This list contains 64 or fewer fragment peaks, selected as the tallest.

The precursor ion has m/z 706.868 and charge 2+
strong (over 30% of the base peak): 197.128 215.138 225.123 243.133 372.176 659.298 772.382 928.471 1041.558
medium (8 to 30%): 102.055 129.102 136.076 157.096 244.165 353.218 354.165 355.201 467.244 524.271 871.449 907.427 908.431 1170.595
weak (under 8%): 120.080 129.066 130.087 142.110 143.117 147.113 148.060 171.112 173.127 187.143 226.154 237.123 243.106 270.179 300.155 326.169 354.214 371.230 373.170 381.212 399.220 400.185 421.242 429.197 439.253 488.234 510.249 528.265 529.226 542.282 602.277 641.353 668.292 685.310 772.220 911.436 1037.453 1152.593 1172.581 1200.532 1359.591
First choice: EIEIGVLGNDEPK [0.99]
PTMs: none
From protein: D-alanine--D-alanine ligase (ddl, A0ABM5M4P5)
Observed mass: 1411.721 Da
Fragment annotation:
| m/z | ion |
|---|---|
| 102.055 | a1 |
| 129.102 | y1-H2O |
| 130.087 | y1-NH3 |
| 143.117 | int. IG-CO |
| 147.113 | y1 |
| 157.096 | int. GV |
| 171.112 | int. IG |
| 215.138 | a2 |
| 225.123 | b2-H2O |
| 226.154 | y2-H2O |
| 243.133 | b2 |
| 244.165 | y2 |
| 270.179 | int. IGV |
| 300.155 | int. EIG |
| 354.165 | b3-H2O |
| 355.201 | y3-H2O |
| 372.176 | b3 |
| 399.220 | int. EIGV |
| 400.185 | int. LGND |
| 467.244 | b4-H2O |
| 488.234 | y4 |
| 524.271 | b5-H2O |
| 542.282 | b5 |
| 602.277 | y5 |
| 641.353 | b6 |
| 659.298 | y6 |
| 772.382 | y7 |
| 871.449 | y8 |
| 911.436 | y9-NH3 |
| 928.471 | y9 |
| 1041.558 | y10 |
| 1152.593 | y11-H2O |
| 1170.595 | y11 |

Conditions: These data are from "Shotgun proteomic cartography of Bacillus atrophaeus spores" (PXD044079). Organism(s): Bacillus atrophaeus ATCC 9372. Conditions of this sample: strain: ATCC 9372; material: spores; extract: SDS-PAGE single band, trypsin digest. Protease used: trypsin. Measured on Q Exactive HF.